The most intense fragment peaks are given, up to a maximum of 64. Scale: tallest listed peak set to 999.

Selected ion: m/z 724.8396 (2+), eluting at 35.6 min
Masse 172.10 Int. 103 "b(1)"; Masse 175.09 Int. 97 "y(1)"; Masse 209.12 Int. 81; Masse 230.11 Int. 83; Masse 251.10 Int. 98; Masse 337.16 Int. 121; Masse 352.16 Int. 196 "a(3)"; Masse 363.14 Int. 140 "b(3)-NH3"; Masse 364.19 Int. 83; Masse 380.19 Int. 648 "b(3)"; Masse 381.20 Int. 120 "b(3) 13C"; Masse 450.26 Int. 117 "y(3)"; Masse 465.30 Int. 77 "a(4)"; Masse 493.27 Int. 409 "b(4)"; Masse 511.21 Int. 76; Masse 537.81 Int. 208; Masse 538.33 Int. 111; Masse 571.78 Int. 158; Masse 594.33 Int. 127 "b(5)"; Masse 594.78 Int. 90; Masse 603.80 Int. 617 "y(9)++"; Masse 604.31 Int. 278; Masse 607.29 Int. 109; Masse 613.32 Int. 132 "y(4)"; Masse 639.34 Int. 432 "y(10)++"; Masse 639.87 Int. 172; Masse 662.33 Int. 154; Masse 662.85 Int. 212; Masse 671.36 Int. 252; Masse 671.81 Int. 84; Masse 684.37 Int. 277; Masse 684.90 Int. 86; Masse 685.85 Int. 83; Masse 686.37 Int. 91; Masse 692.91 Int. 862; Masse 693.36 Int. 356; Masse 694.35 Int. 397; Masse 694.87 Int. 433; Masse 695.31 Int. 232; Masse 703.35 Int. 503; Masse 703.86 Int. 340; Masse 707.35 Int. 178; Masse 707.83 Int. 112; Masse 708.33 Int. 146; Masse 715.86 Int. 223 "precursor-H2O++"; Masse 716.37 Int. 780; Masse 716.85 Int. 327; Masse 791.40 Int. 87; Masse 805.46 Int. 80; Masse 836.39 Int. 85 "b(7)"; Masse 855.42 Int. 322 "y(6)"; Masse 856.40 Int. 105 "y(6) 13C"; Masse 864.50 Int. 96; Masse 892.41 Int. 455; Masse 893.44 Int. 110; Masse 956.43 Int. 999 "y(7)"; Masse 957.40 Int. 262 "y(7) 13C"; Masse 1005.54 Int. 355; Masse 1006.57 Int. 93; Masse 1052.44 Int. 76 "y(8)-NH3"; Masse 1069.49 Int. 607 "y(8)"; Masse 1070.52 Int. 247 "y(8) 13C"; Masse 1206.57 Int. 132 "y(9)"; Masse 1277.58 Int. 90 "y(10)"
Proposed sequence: (carb)-QAHLTNQYM(ox)QR (0.90)
Mods: carbamylation on the N-terminus and oxidation on M9
Elemental formula: C59H93N21O20S
Calculated monoisotopic mass: 1447.6626 Da
Backbone bonds with an ion: 8 of 10
From protein: Polyadenylate-binding protein 1 (PABPC1, P11940)
Organism: Homo sapiens
Precursor neutral mass: 1447.665 Da
Order not shown by the fragments: N6-Q7, M9-Q10

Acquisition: The biological source of the sample is Homo sapiens. Enzyme used for proteolysis: trypsin. Data were collected with HCD fragmentation on Orbitrap Fusion Lumos. MS2 resolution: low (0.5 m/z tolerance).